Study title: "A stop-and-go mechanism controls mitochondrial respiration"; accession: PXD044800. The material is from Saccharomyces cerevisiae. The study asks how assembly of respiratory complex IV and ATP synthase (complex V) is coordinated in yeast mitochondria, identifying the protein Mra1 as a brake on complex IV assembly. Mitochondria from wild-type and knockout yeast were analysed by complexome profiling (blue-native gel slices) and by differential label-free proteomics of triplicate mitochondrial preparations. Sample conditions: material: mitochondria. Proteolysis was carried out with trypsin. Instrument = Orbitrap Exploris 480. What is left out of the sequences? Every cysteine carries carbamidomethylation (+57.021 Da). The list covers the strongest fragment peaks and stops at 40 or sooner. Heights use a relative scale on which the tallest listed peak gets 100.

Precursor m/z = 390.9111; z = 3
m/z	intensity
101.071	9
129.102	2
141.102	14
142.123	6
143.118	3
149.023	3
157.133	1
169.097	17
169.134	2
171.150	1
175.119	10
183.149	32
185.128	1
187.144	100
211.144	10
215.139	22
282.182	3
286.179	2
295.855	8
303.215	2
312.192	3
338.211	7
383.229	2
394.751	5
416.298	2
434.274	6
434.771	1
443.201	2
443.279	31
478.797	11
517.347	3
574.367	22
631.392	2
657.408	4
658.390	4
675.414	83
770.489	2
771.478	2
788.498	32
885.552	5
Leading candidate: TIAPITGTIKR [confident]
Mods: none | Calculated mass: 1169.7132 Da | Bonds covered: 9 of 10 | Taxon: Saccharomyces cerevisiae | Measured neutral mass: 1169.711 Da | Stretches of unproven order: T1-I2
Peak assignments:
101.071	9	unassigned
129.102	2	unassigned
141.102	14	internal AP-28
142.123	6	unassigned
143.118	3	unassigned
149.023	3	unassigned
157.133	1	internal IA-28
169.097	17	internal AP
169.134	2	unassigned
171.150	1	unassigned
175.119	10	y1
183.149	32	internal PI-28
185.128	1	internal IA
187.144	100	a2
211.144	10	internal PI
215.139	22	b2
282.182	3	internal IAP
286.179	2	b3
295.855	8	y8^3
303.215	2	y2
312.192	3	internal PIT
338.211	7	y6^2
383.229	2	b4
394.751	5	y7^2
416.298	2	y3
434.274	6	y8-18^2
434.771	1	y8-17^2
443.201	2	unassigned
443.279	31	y8^2
478.797	11	y9^2
517.347	3	y4
574.367	22	y5
631.392	2	unassigned
657.408	4	y6-18
658.390	4	y6-17
675.414	83	y6
770.489	2	y7-18
771.478	2	y7-17
788.498	32	y7
885.552	5	y8